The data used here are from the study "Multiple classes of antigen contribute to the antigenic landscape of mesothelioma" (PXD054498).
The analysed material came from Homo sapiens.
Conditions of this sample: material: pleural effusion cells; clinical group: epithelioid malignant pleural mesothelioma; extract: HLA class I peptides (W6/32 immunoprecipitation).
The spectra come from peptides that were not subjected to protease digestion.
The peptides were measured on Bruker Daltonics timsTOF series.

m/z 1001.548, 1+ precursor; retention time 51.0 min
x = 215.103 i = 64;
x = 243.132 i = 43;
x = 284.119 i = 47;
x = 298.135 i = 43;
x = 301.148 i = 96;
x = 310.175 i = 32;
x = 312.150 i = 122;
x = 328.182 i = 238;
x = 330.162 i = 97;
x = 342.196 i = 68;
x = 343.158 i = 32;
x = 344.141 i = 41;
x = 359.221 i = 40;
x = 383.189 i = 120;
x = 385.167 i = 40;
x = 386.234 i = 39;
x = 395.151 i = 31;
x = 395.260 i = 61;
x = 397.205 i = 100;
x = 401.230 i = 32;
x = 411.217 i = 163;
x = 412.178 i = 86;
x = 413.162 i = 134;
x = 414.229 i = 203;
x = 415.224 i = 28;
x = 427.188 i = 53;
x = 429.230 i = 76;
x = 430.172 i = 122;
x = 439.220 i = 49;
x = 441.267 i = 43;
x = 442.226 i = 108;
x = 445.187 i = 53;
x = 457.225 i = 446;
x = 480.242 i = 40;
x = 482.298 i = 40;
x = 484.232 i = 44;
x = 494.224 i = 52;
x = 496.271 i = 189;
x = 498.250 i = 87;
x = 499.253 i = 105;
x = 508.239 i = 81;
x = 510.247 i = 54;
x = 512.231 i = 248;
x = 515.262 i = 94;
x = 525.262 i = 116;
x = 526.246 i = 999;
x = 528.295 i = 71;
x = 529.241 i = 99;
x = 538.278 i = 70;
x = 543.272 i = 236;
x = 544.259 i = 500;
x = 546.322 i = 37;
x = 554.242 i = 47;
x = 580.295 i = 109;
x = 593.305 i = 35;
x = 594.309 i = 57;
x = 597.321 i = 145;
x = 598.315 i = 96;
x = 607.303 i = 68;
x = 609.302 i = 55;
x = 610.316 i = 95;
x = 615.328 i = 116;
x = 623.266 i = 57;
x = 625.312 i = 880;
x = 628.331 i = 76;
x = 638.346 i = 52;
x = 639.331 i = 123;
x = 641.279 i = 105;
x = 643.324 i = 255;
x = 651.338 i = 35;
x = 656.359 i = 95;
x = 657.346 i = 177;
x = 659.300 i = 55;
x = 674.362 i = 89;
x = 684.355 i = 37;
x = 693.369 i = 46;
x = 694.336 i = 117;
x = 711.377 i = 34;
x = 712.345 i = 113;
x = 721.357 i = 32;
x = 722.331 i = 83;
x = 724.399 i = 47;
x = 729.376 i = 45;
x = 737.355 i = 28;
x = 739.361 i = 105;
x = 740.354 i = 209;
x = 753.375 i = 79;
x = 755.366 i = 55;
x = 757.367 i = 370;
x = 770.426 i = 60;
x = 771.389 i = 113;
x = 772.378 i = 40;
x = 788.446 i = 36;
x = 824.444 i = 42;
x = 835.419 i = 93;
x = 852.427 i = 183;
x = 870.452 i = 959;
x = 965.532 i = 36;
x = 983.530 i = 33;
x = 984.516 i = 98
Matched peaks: b5-H2O (526.246); b8 (870.452); b6-H2O (625.312); b5 (544.259); b4 (457.225); b7 (757.367); b6 (643.324); b3 (328.182); b7-NH3 (740.354); internal SVNL (414.229); b8-H2O (852.427); y6-NH3 (657.346); internal LES-H2O (312.150); a6 (615.328); b7-H2O (739.361); parent-NH3 (984.516); internal LES (330.162); internal SVN (301.148); y6-H2O (656.359); y6 (674.362); a4 (429.230); y5-NH3 (528.295); internal VLE (342.196); b2 (215.103); y7-NH3 (770.426); b4-H2O (439.220); a7 (729.376); y4-NH3 (441.267); internal LE (243.132); y3 (359.221); parent-H2O (983.530)
Call: DVLESVNLL (tentative); or DVIESVNLL (doubtful)
The I/L forms fit the peaks equally well.
Observed mass: 1000.541 Da